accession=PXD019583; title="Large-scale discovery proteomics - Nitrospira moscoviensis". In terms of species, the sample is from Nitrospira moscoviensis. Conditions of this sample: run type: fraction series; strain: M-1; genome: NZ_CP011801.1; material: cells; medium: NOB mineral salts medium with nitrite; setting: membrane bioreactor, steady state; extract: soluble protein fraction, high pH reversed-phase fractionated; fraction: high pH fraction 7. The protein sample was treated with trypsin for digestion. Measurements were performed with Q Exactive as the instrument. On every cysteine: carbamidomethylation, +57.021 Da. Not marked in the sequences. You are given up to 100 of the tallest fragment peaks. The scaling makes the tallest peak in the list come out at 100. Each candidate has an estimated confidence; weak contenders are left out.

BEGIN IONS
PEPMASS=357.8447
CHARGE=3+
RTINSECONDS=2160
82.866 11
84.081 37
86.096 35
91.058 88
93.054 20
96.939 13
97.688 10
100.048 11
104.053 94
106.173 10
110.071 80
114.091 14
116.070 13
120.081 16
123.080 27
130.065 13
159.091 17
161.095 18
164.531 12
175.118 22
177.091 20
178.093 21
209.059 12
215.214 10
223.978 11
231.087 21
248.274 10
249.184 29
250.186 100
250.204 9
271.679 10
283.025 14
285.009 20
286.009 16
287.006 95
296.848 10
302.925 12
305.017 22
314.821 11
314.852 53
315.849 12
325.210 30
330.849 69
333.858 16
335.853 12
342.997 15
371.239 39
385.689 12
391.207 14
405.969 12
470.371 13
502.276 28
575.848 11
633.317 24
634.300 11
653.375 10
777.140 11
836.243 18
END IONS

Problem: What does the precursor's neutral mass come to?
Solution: Applying (m/z − 1.00728) × 3 yields 1070.512 Da.

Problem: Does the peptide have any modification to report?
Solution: Negative.

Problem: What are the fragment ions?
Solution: {"175.118": "y1 +R", "371.239": "y3 +PV", "502.276": "y4 +M", "633.317": "y5 +M", "385.689": "y6++ +H", "86.096": "L/I immonium", "104.053": "M immonium", "110.071": "H immonium"}

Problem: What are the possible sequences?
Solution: MGIHMMPVR (98%)

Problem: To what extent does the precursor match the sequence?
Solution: Calculated m/z 357.8469 implies an error of -6.0 ppm.

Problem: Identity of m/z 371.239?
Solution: m/z 371.239 is y3: the last 3 residues (PVR), charge 1+.

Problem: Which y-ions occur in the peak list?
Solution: y1, y3, y4, y5 and y6.

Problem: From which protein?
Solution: Putative Serine protease (NITMOv2_1350, A0A0K2G9Z8), residues 253 to 261.